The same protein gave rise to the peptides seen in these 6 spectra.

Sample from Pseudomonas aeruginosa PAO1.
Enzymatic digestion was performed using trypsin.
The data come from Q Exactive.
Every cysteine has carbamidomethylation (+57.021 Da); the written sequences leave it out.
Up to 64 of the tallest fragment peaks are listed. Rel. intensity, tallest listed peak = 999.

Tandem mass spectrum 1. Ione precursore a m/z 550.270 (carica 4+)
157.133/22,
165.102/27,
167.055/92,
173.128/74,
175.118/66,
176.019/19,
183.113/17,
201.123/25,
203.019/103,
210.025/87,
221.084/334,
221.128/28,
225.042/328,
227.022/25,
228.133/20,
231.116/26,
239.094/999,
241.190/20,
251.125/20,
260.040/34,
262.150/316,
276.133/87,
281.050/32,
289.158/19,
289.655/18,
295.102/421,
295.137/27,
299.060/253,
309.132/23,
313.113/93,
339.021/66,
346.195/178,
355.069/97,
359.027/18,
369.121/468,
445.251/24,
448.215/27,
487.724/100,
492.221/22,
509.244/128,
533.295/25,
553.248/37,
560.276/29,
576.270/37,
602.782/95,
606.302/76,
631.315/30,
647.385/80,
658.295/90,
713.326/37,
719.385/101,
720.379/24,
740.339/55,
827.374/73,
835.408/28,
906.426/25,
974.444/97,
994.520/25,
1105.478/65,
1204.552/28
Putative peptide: SLGHNPLFQVMFNHQADSR 0.99
Labelled peaks:
a2: 173.128
y1: 175.118
b2-H2O: 183.113
b2: 201.123
y2: 262.150
b6-NH3 2+: 295.137
internal GHN: 309.132
y4: 448.215
y8 2+: 487.724
b5-NH3: 492.221
b5: 509.244
y9 2+: 553.248
y5: 576.270
y10 2+: 602.782
b6: 606.302
y11-NH3 2+: 658.295
y6: 713.326
b7: 719.385
y12 2+: 740.339
y7: 827.374
y8: 974.444
b9: 994.520
y9: 1105.478
y10: 1204.552

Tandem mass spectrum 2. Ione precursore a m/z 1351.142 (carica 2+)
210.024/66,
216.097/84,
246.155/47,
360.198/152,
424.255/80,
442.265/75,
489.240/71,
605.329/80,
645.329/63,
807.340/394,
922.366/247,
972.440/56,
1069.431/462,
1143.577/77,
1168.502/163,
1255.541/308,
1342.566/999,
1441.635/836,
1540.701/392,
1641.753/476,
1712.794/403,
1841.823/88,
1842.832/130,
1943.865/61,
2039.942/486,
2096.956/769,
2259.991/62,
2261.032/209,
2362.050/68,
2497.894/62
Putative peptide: LLNTYGPTEATVVSSVFDCSAENAR 0.99
Labelled peaks:
internal NT: 216.097
y2: 246.155
y3: 360.198
b4-H2O: 424.255
b4: 442.265
y4: 489.240
b5: 605.329
b6-NH3: 645.329
y7: 807.340
y8: 922.366
y9: 1069.431
y10: 1168.502
y11: 1255.541
y12: 1342.566
y13: 1441.635
y14: 1540.701
y15: 1641.753
y16: 1712.794
y17: 1841.823
y17 isotope: 1842.832
y19: 2039.942
y20: 2096.956

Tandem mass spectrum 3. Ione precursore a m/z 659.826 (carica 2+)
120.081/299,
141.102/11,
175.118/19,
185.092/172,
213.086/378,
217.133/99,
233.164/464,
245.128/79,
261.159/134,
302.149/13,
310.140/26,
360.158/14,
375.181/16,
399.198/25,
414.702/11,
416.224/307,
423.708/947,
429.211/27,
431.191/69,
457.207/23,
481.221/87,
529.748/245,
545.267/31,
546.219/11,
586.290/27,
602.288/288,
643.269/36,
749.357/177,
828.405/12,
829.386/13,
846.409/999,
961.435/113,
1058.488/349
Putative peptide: FLPDPFGEPGSR 0.99
Labelled peaks:
imm F: 120.081
y1: 175.118
internal PD-CO: 185.092
internal PD: 213.086
internal PF-CO: 217.133
a2: 233.164
internal PF: 245.128
b2: 261.159
y3-NH3: 302.149
internal PDP: 310.140
y7 2+: 375.181
y4-NH3: 399.198
y8-H2O 2+: 414.702
y4: 416.224
y8 2+: 423.708
internal PFGE: 431.191
internal PDPF: 457.207
y9 2+: 481.221
y10 2+: 529.748
y5: 545.267
y11 2+: 586.290
y6: 602.288
internal PDPFGE: 643.269
y7: 749.357
y8-H2O: 828.405
y8-NH3: 829.386
y8: 846.409
y9: 961.435
y10: 1058.488

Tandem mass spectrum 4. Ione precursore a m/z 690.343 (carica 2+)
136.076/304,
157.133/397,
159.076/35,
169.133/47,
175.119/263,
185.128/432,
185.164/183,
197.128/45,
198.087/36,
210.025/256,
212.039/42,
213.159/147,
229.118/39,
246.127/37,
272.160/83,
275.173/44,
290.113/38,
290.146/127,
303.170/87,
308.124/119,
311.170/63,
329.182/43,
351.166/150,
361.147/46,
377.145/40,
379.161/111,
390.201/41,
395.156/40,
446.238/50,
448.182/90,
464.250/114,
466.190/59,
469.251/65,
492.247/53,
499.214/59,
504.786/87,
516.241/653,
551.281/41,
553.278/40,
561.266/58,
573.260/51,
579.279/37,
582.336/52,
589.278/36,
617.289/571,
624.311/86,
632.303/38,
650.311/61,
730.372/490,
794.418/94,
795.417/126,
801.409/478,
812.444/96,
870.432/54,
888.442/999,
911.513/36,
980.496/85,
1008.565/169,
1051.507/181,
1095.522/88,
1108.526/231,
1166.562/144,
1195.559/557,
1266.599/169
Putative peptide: IASGYSALTPEDR 0.99
Labelled peaks:
imm Y: 136.076
a2: 157.133
internal AS: 159.076
y1: 175.119
b2: 185.128
b3: 272.160
internal SGY-H2O: 290.113
y2: 290.146
internal SGY: 308.124
b4-H2O: 311.170
b4: 329.182
internal ASGY: 379.161
internal SGYS: 395.156
a5: 464.250
b5: 492.247
y4-NH3: 499.214
y4: 516.241
a6: 551.281
b6-H2O: 561.266
b6: 579.279
y11-H2O 2+: 589.278
y5: 617.289
b7-H2O: 632.303
b7: 650.311
y6: 730.372
y7: 801.409
y8-H2O: 870.432
y8: 888.442
y9: 1051.507
y10: 1108.526
y11: 1195.559
y12: 1266.599
Likely co-fragmented peptide: LDGSPVMVIGHQK (2+), giving b2 229.118, y2 275.173, y4 469.251, y5 582.336, y7 812.444, y8 911.513, y9 1008.565

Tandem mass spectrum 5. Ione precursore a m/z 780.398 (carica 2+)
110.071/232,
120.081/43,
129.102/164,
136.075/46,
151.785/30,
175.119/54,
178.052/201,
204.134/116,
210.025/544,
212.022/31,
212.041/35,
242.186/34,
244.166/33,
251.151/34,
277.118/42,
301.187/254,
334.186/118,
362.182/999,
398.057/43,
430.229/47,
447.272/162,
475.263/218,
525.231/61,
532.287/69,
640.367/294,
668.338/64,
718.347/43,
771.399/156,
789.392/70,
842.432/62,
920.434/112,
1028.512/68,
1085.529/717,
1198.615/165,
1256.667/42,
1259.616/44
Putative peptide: [-17.0265]-QIHIGGEAMPLEGPK 0.99
Labelled peaks:
imm H: 110.071
y1-H2O: 129.102
y2: 244.166
internal IH: 251.151
y3: 301.187
a3: 334.186
b3: 362.182
y4: 430.229
a4: 447.272
b4: 475.263
b5: 532.287
y6: 640.367
y13 2+: 668.338
b7: 718.347
y7: 771.399
b8: 789.392
y8: 842.432
b9: 920.434
y10: 1028.512
y11: 1085.529
y12: 1198.615
b12: 1259.616

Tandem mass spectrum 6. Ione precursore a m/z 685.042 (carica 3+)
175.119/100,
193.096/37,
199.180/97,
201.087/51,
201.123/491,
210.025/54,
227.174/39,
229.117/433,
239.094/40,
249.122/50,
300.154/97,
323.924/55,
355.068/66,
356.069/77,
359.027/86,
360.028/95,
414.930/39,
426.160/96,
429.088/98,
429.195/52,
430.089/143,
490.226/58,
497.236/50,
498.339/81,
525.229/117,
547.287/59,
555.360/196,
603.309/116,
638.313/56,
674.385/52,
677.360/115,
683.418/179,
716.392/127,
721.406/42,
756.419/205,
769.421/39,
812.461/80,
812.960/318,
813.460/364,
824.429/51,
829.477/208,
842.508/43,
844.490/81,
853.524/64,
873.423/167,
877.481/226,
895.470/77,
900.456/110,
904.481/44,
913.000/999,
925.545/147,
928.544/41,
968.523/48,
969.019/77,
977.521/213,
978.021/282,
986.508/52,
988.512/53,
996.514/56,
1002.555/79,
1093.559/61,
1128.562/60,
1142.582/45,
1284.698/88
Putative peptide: VEAEIARPFDLEQGPLLR 0.99
Labelled peaks:
y1: 175.119
internal LL-CO: 199.180
internal EA: 201.087
a2: 201.123
internal LL: 227.174
b2: 229.117
b3: 300.154
b4: 429.195
y4: 498.339
y5: 555.360
y6: 683.418
y13 2+: 756.419
b7: 769.421
y7: 812.461
y14 2+: 812.960
y14 2+ isotope: 813.460
y15 2+: 877.481
y16-NH3 2+: 904.481
y16 2+: 913.000
y8: 925.545
y17-H2O 2+: 968.523
y17-H2O 2+ isotope: 969.019
y17 2+: 977.521
y17 2+ isotope: 978.021
b9-NH3: 996.514
b10: 1128.562
y11: 1284.698

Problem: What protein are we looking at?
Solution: PvdJ (pvdJ, Q9I181).